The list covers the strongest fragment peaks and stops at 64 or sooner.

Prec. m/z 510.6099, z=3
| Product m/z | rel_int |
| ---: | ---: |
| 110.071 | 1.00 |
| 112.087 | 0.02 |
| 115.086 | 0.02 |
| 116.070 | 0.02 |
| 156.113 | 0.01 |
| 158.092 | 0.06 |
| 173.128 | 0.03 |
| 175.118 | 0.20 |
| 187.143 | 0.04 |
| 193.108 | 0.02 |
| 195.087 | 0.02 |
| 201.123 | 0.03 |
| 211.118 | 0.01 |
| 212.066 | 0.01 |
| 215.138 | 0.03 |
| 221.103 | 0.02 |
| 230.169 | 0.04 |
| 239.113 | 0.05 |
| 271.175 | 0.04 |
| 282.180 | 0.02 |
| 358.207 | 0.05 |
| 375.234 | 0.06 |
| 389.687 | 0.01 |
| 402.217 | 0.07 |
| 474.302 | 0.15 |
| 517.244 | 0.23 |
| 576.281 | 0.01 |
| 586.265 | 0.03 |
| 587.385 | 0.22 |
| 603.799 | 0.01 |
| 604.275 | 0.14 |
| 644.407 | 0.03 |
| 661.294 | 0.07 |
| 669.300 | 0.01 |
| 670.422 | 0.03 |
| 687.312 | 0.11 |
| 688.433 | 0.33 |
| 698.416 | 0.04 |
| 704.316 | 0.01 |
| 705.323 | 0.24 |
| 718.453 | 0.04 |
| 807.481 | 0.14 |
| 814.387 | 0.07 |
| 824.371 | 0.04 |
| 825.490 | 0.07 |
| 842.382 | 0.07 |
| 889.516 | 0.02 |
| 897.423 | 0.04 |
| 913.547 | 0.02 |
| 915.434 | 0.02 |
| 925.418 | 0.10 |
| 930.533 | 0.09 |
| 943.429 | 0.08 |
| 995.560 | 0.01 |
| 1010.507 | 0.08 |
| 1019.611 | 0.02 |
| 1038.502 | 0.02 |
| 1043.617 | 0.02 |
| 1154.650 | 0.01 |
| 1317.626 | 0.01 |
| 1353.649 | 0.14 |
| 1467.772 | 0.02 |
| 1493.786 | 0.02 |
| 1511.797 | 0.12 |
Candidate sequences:
* [TMT6plex]-GDDSTHTIVSLR, 99%
Modifications: a TMT 6/10/11-plex tag on the N-terminus
Theoretical neutral mass: 1528.8048 Da
Mass error: +2.0 ppm
Cleavages seen: 9 of 11
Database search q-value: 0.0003
From protein: Nucleophosmin (NEMVEDRAFT_v1g241784, A7RZK8)
Position in protein: 67-78
Taxon: Nematostella vectensis
Neutral mass: 1528.808 Da
Residues the ladder does not order: G1-D2, S10-L11
Ion assignments: {"immonium H": 110.071, "immonium R-NH3": 112.087, "y1-NH3": 158.092, "int(SL-CO)": 173.128, "y1": 175.118, "int(TI-CO)": 187.143, "int(SL)": 201.123, "int(TH-CO)": 211.118, "int(TI)": 215.138, "int(TH-H2O)": 221.103, "whole tag": 230.169, "int(TH)": 239.113, "y2-NH3": 271.175, "y3-NH3": 358.207, "y3": 375.234, "b2": 402.217, "y4": 474.302, "b3": 517.244, "a4": 576.281, "b4-H2O": 586.265, "y5": 587.385, "b4": 604.275, "y6-H2O": 670.422, "b5-H2O": 687.312, "y6": 688.433, "b5": 705.323, "y7-H2O": 807.481, "a6": 814.387, "b6-H2O": 824.371, "y7": 825.490, "b6": 842.382, "a7": 915.434, "b7-H2O": 925.418, "b7": 943.429, "y9-H2O": 995.560, "b8-H2O": 1038.502}

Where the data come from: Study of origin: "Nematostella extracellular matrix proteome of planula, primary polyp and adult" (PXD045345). Organism of origin: Nematostella vectensis. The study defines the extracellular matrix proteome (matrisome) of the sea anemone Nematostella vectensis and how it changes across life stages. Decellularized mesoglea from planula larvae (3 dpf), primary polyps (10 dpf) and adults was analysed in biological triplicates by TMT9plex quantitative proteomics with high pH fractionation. Sample details: material: decellularized mesoglea (extracellular matrix). Protein cleavage by trypsin. Which instrument? Q Exactive.